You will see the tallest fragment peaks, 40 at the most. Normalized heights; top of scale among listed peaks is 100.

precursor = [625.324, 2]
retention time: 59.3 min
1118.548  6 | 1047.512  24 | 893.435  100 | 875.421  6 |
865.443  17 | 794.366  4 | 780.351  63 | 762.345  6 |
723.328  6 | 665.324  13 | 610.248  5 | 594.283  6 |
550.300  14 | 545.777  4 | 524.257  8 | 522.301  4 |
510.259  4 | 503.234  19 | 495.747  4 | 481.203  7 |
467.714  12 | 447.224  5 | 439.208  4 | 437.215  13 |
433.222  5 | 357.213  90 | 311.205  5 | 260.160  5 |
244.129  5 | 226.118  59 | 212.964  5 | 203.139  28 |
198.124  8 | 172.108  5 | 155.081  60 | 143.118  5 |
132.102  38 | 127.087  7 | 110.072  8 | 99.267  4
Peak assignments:
| m/z | ion |
|---|---|
| 132.10 | y1 |
| 203.14 | y2 |
| 260.16 | y3 |
| 357.21 | y4 |
| 437.22 | b4 |
| 550.30 | b5 |
| 665.32 | b6 |
| 780.35 | b7 |
| 893.44 | b8 |
| 447.22 | b8^2 |
| 495.75 | b9^2 |
| 1047.51 | b10 |
| 524.26 | b10^2 |
| 1118.55 | b11 |
| 762.35 | b7-H2O |
| 875.42 | b8-H2O |
| 143.12 | a2 |
| 522.30 | a5 |
| 865.44 | a8 |
| 127.09 | internal PG-CO |
| 155.08 | internal PG |
| 226.12 | internal PGA |
| 481.20 | internal HLDD |
| 110.07 | immonium H |
Top hit: AVEHLDDLPGAL
ID confidence: very strong
Mods: none
Formula: C55H88N14O19
Calculated monoisotopic mass: 1248.6350 Da
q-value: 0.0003

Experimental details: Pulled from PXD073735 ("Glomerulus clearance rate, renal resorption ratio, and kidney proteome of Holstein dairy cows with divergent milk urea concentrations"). Material from Bos taurus was analysed. Experimental condition: strain: German Holstein; material: kidney cortex and medulla; medium: total mixed ration, 15% crude protein. Protease: trypsin. The mass spectrometer used for acquisition was Q Exactive HF.